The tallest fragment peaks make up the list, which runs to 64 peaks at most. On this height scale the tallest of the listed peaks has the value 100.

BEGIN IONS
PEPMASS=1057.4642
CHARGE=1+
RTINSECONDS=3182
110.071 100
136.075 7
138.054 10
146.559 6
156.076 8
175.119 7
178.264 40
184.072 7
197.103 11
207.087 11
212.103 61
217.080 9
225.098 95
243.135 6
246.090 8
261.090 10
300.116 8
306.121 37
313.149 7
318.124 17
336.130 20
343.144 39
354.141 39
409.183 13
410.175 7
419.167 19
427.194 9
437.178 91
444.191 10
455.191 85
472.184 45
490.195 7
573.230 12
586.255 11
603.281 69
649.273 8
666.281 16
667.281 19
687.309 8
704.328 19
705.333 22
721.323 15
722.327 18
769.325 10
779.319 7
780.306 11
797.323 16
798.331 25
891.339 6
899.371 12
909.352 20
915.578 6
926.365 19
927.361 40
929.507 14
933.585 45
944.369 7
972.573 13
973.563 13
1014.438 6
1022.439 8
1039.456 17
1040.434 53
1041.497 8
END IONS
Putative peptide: HSETPNMEL - 99%
Mods: none; Source protein: S100P-binding protein (S100PBP, Q96BU1); Observed mass: 1056.457 Da; Residues the ladder does not order: H1-S2, P5-N6
Identified fragments:
- Imm-H, 110.071
- a2, 197.103
- int. PN, 212.103
- int. SE, 217.080
- b2, 225.098
- y2-H2O, 243.135
- int. NM, 246.090
- int. ME, 261.090
- int. TPN, 313.149
- int. PNM, 343.144
- b3, 354.141
- a4, 427.194
- b4-H2O, 437.178
- int. TPNM, 444.191
- b4, 455.191
- int. PNME, 472.184
- y5-NH3, 586.255
- y5, 603.281
- b6, 666.281
- y6, 704.328
- a7, 769.325
- b7-H2O, 779.319
- b7-NH3, 780.306
- b7, 797.323
- b8, 926.365
- precursor-H2O, 1039.456
- precursor-NH3, 1040.434

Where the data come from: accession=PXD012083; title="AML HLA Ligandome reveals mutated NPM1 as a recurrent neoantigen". Sample source (organism): Homo sapiens. Conditions of this sample: clinical group: acute myeloid leukemia; extract: HLA-bound peptides (immunoprecipitation). No protease was added before measurement. Fragmentation | HCD.